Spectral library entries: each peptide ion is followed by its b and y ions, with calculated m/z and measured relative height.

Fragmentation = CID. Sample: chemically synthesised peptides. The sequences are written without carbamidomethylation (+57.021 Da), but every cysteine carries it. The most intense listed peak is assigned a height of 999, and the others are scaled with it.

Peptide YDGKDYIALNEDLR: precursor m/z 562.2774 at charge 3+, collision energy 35
175.119 90 y1
279.098 50 b2
288.203 260 y2
290.124 20 b5++
323.661 80 y5++
336.119 20 b3
371.656 130 b6++
380.203 280 y6++
403.230 210 y3
415.722 190 y7++
428.198 140 b7++
463.716 310 b8++
464.214 160 b4
472.264 100 y8++
520.258 859 b9++
532.273 410 y4
553.796 260 y9++
577.280 120 b10++
579.241 50 b5
611.309 30 y10++
641.801 250 b11++
646.315 999 y5
675.357 50 y11++
699.315 340 b12++
703.867 170 y12++
742.304 260 b6
755.857 110 b13++
759.400 300 y6
761.381 200 y13++
830.437 210 y7
855.388 250 b7
926.425 509 b8
1039.510 90 b9

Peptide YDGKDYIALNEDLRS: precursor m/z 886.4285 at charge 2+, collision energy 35
262.151 11 y2
279.098 11 b2
375.235 358 y3
428.198 33 b7++
463.716 11 b8++
464.214 54 b4
490.262 65 y4
577.280 54 b10++
579.241 163 b5
597.312 11 y10++
619.305 98 y5
718.873 65 y12++
733.348 423 y6
742.304 163 b6
747.383 901 y13++
804.897 54 y14++
833.907 261 b14++
846.432 423 y7
855.388 521 b7
917.469 999 y8
926.425 152 b8
1030.553 402 y9
1039.510 195 b9
1153.552 43 b10
1193.616 423 y10
1282.595 43 b11
1308.643 434 y11
1397.622 304 b12
1493.759 11 y13
1510.706 22 b13

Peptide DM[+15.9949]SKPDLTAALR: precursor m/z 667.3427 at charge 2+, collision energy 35
263.070 70 b2
350.102 60 b3
428.748 20 y8++
430.277 20 y4
478.197 20 b4
492.795 30 y9++
531.325 40 y5
536.311 30 y10++
575.249 10 b5
609.829 160 y11++
644.409 130 y6
690.276 30 b6
759.436 30 y7
856.489 999 y8
984.584 30 y9
1071.616 50 y10